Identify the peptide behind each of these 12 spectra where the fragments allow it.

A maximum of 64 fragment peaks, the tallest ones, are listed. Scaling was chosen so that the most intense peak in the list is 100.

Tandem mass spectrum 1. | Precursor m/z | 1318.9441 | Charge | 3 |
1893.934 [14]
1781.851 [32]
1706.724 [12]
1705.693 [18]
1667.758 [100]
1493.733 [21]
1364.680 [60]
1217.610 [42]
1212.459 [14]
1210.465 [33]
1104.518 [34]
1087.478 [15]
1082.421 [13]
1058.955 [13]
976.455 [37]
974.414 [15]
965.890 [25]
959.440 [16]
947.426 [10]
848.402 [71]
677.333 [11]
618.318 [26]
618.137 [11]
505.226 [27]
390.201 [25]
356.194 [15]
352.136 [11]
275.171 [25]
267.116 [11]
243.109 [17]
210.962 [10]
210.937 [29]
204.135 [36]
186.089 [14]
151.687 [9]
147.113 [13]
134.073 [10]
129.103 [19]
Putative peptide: MYGLSC[+71.0371]HAM[+15.9949]EPNNGINAGILLC[+71.0371]EFLQQTELDDAGK at M+1 0.80
Fragment annotation: 129.103 y1-H2O | 147.113 y1 | 186.089 int NA | 204.135 y2 | 243.109 int NAG | 267.116 a2 | 275.171 y3 | 352.136 b3 | 356.194 int GINA | 390.201 y4 | 505.226 y5 | 618.318 y6 | 848.402 y8 | 959.440 y9-NH3 | 965.890 b18-NH3^2 | 974.414 b18^2 | 976.455 y9 | 1087.478 b20^2 | 1104.518 y10 | 1210.465 b10 | 1217.610 y11 | 1364.680 y12 | 1493.733 y13 | 1667.758 y14 | 1705.693 b15 | 1893.934 y16

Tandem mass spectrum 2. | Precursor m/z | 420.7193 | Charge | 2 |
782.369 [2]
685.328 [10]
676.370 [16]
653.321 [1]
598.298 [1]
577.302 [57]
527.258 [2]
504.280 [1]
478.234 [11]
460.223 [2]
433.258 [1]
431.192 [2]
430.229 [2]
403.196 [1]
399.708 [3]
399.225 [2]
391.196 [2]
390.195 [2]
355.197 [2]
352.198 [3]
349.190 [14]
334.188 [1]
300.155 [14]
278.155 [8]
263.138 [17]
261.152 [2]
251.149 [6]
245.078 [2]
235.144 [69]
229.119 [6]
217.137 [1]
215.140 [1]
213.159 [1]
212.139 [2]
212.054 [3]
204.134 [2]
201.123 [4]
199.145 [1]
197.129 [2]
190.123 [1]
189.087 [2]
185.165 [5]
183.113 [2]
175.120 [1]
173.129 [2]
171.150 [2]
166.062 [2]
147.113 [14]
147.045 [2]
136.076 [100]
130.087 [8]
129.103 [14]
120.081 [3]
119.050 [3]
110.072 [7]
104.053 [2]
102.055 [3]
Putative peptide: YVVEAMK at M+1 0.90
Backbone bonds with an ion: 6 of 6
Order not fixed by the main ion series: none
Fragment annotation: 102.055 immonium E | 104.053 immonium M | 129.103 y1-H2O | 130.087 y1-NH3 | 136.076 immonium Y | 147.113 y1 | 171.150 int VV-CO | 199.145 int VV | 201.123 int VE-CO | 229.119 int VE | 235.144 a2 | 263.138 b2 | 278.155 y2 | 300.155 int VEA | 349.190 y3 | 399.225 int VVEA | 460.223 y4-H2O | 478.234 y4 | 577.302 y5 | 676.370 y6

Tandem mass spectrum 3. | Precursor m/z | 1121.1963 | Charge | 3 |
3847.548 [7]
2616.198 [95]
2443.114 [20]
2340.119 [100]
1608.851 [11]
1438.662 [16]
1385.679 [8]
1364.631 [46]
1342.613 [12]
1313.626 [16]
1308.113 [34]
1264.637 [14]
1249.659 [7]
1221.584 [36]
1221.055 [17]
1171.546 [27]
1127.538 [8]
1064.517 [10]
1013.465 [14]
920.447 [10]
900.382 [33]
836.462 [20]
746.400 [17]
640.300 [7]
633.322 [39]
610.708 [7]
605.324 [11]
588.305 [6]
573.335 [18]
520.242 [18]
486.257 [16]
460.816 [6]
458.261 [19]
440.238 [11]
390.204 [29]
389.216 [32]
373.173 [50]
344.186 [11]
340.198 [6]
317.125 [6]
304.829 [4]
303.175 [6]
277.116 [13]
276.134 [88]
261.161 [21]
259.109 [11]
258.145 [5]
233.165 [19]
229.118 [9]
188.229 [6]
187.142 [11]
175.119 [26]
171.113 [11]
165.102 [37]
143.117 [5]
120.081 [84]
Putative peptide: IGSDIFLC[+71.0371]TPDNVDVSGTISELISEDEHQR at M+1 0.90
Fragment annotation: 120.081 immonium F | 143.117 a2 | 171.113 b2 | 175.119 y1 | 229.118 int DI | 233.165 int IF-CO | 258.145 b3 | 261.161 int IF | 276.134 y4-H2O^2 | 303.175 y2 | 373.173 b4 | 440.238 y3 | 458.261 a5 | 486.257 b5 | 633.322 b6 | 746.400 b7 | 900.382 y7 | 920.447 b8 | 1013.465 y8 | 1064.517 y19^2 | 1221.055 y22^2 | 1308.113 y23^2 | 1342.613 y11 | 1364.631 y24^2 | 1438.662 y12-NH3 | 2340.119 y21

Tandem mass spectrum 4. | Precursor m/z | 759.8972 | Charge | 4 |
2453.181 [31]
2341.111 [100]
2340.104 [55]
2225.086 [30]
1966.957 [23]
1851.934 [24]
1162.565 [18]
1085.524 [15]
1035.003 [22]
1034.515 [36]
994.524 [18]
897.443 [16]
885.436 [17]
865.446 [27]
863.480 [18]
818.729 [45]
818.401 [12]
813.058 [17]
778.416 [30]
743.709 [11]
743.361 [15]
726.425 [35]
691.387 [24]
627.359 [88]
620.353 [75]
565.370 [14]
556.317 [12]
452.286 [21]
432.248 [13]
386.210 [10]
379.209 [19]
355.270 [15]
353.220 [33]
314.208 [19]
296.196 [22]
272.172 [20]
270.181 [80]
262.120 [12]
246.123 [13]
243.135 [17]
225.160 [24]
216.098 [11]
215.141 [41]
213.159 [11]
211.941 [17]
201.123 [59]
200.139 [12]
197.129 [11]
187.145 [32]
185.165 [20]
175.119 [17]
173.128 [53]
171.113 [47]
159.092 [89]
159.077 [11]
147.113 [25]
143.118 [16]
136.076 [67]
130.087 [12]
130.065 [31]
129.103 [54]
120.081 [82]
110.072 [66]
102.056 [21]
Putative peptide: IGVLTVLN(+0.98)GTTDEETAKDIAMHVAAVNPR 0.45
Fragment annotation: 102.056 immonium E | 110.072 immonium H | 143.118 a2 | 171.113 b2 | 175.119 y1 | 270.181 b3 | 272.172 y2 | 296.196 int VLT-H2O | 314.208 int VLT | 379.209 int HVAA | 386.210 y3 | 432.248 y8^2 | 556.317 y5 | 565.370 b6-H2O | 627.359 y6 | 726.425 y7 | 818.729 y23^3 | 863.480 y8 | 885.436 y25^3 | 994.524 y9 | 1034.515 y19^2 | 1162.565 y22-NH3^2 | 1851.934 y17 | 1966.957 y18 | 2341.111 y22

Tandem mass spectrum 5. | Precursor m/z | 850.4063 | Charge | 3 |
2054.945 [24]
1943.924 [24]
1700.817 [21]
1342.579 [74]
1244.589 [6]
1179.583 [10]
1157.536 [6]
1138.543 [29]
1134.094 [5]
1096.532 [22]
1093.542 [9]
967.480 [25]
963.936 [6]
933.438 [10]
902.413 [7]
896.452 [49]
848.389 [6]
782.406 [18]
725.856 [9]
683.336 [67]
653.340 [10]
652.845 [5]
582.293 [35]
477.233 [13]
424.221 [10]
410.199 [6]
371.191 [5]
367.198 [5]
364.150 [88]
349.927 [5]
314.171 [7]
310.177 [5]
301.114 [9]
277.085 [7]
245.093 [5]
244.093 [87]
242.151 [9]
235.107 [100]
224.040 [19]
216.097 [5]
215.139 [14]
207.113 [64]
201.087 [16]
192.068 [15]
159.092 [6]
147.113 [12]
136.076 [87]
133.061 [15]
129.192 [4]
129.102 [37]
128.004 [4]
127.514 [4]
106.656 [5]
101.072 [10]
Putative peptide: YAELQGWKTEVM(+15.99)EANVTGTGGYK at M+1 0.98
Backbone bonds with an ion: 16 of 22
Order not fixed by the main ion series: Y1-A2, G6-W7, K8-V11, G18-T19
Fragment annotation: 101.072 immonium Q | 129.102 y1-H2O | 136.076 immonium Y | 147.113 y1 | 159.092 immonium W | 201.087 int AE | 207.113 a2 | 216.097 int GTG | 235.107 b2 | 242.151 int LQ | 277.085 int M(+15.99)E | 310.177 y2 | 314.171 int AEL | 364.150 b3 | 367.198 y3 | 371.191 int ELQ | 424.221 y4 | 477.233 b4 | 582.293 y6 | 653.340 b11^2 | 683.336 y7 | 782.406 y8 | 848.389 b7 | 896.452 y9 | 933.438 b16^2 | 963.936 y18-NH3^2 | 967.480 y10 | 1096.532 y11 | 1157.536 y21^2 | 1700.817 y16 | 1943.924 y18 | 2054.945 y19-NH3

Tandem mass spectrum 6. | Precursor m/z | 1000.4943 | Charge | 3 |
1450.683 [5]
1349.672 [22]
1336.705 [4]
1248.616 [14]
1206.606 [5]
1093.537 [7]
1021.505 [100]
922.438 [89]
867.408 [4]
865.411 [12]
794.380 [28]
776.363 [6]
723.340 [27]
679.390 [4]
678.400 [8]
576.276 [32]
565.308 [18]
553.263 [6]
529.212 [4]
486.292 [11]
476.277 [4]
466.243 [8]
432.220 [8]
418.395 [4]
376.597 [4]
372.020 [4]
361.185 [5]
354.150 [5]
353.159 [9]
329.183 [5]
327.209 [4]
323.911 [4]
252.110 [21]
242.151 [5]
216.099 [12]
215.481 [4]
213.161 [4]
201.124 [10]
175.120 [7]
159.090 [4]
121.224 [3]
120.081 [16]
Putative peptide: NHTIVLNDAN(+0.98)LEDTVTNIVGAAFGSAGER 0.55; or NHTIVLN(+0.98)DANLEDTVTNIVGAAFGSAGER 0.40
Positional isomers that this scan does not fully resolve.
Fragment annotation under the best match: 120.081 immonium F | 175.120 y1 | 201.124 int TV | 213.161 int IV | 216.099 int TN | 252.110 b2 | 329.183 int TNI | 353.159 b3 | 361.185 y3 | 432.220 y4 | 466.243 b4 | 565.308 b5 | 576.276 y6 | 678.400 b6 | 723.340 y7 | 776.363 b14^2 | 794.380 y8 | 865.411 y9 | 867.408 b16-H2O^2 | 922.438 y10 | 1021.505 y11 | 1093.537 b10 | 1206.606 b11 | 1248.616 y13 | 1349.672 y14 | 1450.683 b13

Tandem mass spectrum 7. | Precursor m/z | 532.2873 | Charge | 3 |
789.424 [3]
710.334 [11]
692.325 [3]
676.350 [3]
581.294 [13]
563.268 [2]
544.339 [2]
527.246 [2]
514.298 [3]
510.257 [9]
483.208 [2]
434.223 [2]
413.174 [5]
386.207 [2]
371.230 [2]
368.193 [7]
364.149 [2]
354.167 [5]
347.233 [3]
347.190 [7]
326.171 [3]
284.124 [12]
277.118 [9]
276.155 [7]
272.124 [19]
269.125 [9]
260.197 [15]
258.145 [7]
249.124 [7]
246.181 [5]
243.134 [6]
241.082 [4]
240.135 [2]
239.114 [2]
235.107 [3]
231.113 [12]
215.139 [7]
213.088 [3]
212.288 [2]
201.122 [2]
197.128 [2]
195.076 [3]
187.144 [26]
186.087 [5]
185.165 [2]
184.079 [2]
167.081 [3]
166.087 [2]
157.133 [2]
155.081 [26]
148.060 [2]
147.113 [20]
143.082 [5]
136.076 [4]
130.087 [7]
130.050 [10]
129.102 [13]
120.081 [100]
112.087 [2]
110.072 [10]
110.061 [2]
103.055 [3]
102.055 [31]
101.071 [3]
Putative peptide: no peptide assigned

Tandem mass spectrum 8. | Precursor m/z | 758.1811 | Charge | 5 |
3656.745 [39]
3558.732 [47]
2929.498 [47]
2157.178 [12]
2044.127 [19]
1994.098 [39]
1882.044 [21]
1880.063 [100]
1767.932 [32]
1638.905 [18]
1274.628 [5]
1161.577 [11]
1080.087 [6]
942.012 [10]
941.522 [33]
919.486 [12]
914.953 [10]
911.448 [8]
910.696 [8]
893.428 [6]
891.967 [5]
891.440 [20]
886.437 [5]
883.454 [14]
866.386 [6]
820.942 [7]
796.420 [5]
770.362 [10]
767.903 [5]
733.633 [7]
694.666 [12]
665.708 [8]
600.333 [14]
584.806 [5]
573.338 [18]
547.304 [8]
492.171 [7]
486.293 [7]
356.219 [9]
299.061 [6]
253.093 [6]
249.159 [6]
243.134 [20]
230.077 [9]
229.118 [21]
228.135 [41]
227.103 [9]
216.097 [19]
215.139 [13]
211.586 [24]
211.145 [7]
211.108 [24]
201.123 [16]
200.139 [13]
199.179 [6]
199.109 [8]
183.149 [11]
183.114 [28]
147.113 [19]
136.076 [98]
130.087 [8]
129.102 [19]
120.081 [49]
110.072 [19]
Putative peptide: LNTNYDHPLAFDNDYLIEHIQDLLNYRPIEK 0.90
Backbone bonds with an ion: 11 of 30
Order not fixed by the main ion series: L1-N2, T3-H7, P8-A10, F11-D14, H19-D22, N25-R27, P28-E30
Fragment annotation: 110.072 immonium H | 120.081 immonium F | 129.102 y1-H2O | 130.087 y1-NH3 | 136.076 immonium Y | 147.113 y1 | 183.149 int PL-CO | 200.139 a2 | 201.123 int DL-CO | 211.108 b2-NH3 | 211.145 int PL | 215.139 int IE-CO | 216.097 int NT | 228.135 b2 | 229.118 int DL | 230.077 int DN | 243.134 int IE | 253.093 int DH | 356.219 int LIE | 486.293 y4 | 492.171 int FDND | 573.338 y9^2 | 883.454 y21^3 | 919.486 y7 | 1638.905 y13 | 1767.932 y14 | 1994.098 y16 | 2157.178 y17 | 2929.498 y24 | 3656.745 y30-NH3

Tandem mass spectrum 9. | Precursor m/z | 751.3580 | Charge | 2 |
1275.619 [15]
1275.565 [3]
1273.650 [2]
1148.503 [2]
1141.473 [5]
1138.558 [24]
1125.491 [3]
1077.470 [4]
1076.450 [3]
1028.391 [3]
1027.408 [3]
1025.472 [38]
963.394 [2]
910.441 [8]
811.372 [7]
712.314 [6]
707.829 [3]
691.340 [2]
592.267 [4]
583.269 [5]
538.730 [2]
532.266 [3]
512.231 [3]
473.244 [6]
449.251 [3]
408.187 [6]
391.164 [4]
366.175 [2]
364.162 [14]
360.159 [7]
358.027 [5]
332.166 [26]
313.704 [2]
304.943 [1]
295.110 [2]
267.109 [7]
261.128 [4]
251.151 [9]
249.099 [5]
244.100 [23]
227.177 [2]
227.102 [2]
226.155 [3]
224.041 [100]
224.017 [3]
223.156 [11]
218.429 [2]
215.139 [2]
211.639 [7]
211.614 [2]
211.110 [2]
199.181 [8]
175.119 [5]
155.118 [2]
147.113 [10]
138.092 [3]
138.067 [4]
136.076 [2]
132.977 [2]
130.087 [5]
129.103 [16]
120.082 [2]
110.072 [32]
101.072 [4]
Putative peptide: PEHIDVVEAYC[+71.0371]R 0.90
Fragment annotation: 110.072 immonium H | 136.076 immonium Y | 175.119 y1 | 227.102 b2 | 364.162 b3 | 366.175 int HID | 512.231 y3 | 583.269 y4 | 592.267 b5 | 691.340 b6 | 712.314 y5 | 811.372 y6 | 910.441 y7 | 1025.472 y8 | 1138.558 y9 | 1275.619 y10

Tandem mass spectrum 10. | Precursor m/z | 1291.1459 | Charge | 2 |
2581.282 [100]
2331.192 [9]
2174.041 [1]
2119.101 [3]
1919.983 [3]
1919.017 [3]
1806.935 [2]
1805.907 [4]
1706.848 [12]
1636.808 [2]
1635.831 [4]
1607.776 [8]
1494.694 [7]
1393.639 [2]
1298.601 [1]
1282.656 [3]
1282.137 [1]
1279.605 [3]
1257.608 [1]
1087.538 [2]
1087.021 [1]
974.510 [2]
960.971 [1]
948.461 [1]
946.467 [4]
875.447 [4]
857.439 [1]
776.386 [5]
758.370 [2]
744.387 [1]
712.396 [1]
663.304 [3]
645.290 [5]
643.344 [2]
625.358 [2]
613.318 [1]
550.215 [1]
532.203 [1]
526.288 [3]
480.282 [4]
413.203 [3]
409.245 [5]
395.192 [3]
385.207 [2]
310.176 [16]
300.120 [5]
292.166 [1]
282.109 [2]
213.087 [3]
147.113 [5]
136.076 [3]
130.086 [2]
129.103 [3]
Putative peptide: YSPDSIIVVLTNPVDAMTYAVYK with a sodium ion in place of a proton (+21.982 Da) (unlocalised) 0.90
Fragment annotation: 129.103 y1-H2O | 130.086 y1-NH3 | 136.076 immonium Y | 147.113 y1 | 213.087 int PD | 282.109 int SPD-H2O | 292.166 y2-H2O | 300.120 int SPD | 310.176 y2 | 409.245 y3 | 413.203 int PDSI | 480.282 y4 | 526.288 int PDSII | 532.203 b5-H2O | 550.215 b5 | 625.358 int PDSIIV | 643.344 y5 | 645.290 b6-H2O | 663.304 b6 | 744.387 y6 | 758.370 b7-H2O | 776.386 b7 | 857.439 b8-H2O | 875.447 b8 | 946.467 y8 | 974.510 b9 | 1279.605 y11 | 1282.137 parent-H2O^2 | 1282.656 parent-NH3^2 | 1393.639 y12 | 1494.694 y13 | 1607.776 y14 | 1635.831 b15 | 1706.848 b16 | 1805.907 y16 | 1919.017 y17 | 2119.101 y19 | 2331.192 y21 | 2581.282 parent

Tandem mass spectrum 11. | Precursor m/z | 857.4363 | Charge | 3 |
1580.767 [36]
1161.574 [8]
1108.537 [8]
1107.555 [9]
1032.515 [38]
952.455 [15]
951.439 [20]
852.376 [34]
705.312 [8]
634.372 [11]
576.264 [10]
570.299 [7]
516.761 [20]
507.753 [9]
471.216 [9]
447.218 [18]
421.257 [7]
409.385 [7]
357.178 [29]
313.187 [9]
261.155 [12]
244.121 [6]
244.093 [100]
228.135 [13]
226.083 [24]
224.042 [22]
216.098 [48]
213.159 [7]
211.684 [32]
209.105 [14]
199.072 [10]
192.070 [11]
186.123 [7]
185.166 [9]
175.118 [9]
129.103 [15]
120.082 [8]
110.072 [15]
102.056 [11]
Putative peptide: NEINVVLHAPFTGGGLVFEEGENK 0.90
Backbone bonds with an ion: 11 of 23
Termini: one end was not made by the enzyme
Order not fixed by the main ion series: N1-E2, V6-A9, P10-L16, G21-E22, N23-K24
Fragment annotation: 102.056 immonium E | 110.072 immonium H | 120.082 immonium F | 129.103 y1-H2O | 185.166 int VL-CO | 209.105 int HA | 213.159 int VL | 216.098 a2 | 226.083 b2-H2O | 228.135 int IN | 244.093 b2 | 261.155 y2 | 313.187 int NVV | 357.178 b3 | 421.257 int VLHA | 447.218 y4 | 471.216 b4 | 570.299 b5 | 576.264 y5 | 705.312 y6 | 852.376 y7 | 951.439 y8 | 1107.555 y21^2 | 1580.767 y15

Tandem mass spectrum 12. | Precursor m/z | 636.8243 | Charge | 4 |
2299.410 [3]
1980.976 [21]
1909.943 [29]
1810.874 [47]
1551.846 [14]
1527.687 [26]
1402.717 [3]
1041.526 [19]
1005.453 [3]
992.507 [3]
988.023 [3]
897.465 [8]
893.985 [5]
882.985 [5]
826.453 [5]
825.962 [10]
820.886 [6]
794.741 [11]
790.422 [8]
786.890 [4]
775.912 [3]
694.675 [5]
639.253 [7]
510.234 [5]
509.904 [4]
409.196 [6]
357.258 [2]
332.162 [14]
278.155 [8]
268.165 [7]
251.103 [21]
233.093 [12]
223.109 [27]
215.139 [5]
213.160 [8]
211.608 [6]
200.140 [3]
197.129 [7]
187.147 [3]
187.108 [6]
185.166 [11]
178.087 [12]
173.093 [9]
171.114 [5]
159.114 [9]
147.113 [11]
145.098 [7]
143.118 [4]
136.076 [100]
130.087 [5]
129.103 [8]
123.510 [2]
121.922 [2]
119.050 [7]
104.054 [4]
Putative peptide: YSVLTAVGLLPIAVSGVNIDDMMK, carrying a calcium ion in place of two protons (+37.947 Da) at an undetermined site 0.40
Fragment annotation: 104.054 immonium M | 129.103 y1-H2O | 130.087 y1-NH3 | 136.076 immonium Y | 143.118 int AV-CO | 145.098 int TA-CO | 147.113 y1 | 159.114 int SV-CO | 171.114 int AV | 173.093 int TA | 185.166 int VL-CO | 187.108 int SV | 187.147 int LT-CO | 197.129 int LT-H2O | 213.160 int VL | 215.139 int LT | 223.109 a2 | 233.093 b2-H2O | 251.103 b2 | 278.155 y2 | 332.162 b3-H2O | 409.196 y3 | 820.886 y15^2 | 1041.526 y20^2 | 1527.687 y14 | 1810.874 y17 | 1909.943 y18 | 1980.976 y19

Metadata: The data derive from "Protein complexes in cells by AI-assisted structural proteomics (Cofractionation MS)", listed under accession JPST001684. The origin of the sample is Bacillus subtilis subsp. subtilis str. 168. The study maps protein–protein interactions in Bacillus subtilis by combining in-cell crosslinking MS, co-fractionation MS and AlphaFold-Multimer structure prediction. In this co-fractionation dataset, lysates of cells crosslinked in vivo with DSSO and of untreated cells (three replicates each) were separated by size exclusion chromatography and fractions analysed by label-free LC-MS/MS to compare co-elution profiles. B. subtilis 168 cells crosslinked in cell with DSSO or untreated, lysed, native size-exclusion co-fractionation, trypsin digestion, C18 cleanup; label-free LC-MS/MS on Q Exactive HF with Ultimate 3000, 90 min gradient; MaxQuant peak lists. Digestion enzyme: trypsin.